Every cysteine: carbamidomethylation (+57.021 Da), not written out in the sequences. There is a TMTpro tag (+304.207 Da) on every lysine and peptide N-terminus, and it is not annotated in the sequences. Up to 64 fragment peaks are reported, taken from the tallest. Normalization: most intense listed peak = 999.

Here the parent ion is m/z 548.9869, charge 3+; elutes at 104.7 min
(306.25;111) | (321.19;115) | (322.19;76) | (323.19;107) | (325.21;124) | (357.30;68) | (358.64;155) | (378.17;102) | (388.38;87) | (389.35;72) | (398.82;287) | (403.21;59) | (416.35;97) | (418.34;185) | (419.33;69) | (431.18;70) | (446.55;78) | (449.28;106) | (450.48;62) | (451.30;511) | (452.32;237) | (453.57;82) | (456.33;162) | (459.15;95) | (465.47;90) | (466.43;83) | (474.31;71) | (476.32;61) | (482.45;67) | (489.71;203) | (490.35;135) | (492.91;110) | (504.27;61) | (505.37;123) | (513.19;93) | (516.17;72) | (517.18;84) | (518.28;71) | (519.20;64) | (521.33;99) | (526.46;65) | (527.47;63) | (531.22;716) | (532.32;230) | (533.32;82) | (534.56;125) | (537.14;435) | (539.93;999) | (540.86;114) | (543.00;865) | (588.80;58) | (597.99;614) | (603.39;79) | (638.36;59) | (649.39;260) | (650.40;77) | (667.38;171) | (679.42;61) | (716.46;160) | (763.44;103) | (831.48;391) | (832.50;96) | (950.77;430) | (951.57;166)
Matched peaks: {"451.30": "y1 +K", "667.38": "y3 +DT", "465.47": "y5++ +DF", "418.34": "b1 +I", "603.39": "b3 +QG", "716.46": "b4 +L", "358.64": "b4++", "831.48": "b5 +D", "416.35": "b5++", "489.71": "b6++ +F", "597.99": "b8++ +DT", "649.39": "y3-H2O", "588.80": "b8-H2O++", "543.00": "parent-H2O+++", "419.33": "b1 13C", "832.50": "b5 13C"}
Peptide call: IQGLDFDTK
Conf.: 99%
Elemental formula: C62[13C]14H123N13[15N]4O22
Theoretical neutral mass: 1643.9380 Da
Matched intensity: 36%
Source protein: Girdin (CCDC88A, Q3V6T2)
Position in protein: 145-153

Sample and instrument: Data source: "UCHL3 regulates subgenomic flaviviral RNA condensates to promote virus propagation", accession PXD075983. The origin of the sample is Homo sapiens. Sample conditions: strain: HEK293; material: streptavidin pulldown of cell lysate; extract: biotinylated proteins (BASU proximity labelling, streptavidin enrichment); mixed conditions: ZIKV sfRNA-BoxB or control RNA motif, Zika virus or mock infection. enzyme=trypsin. Data were collected with CID fragmentation on Q Exactive HF. The fragment scans are low resolution (about ±0.5 m/z).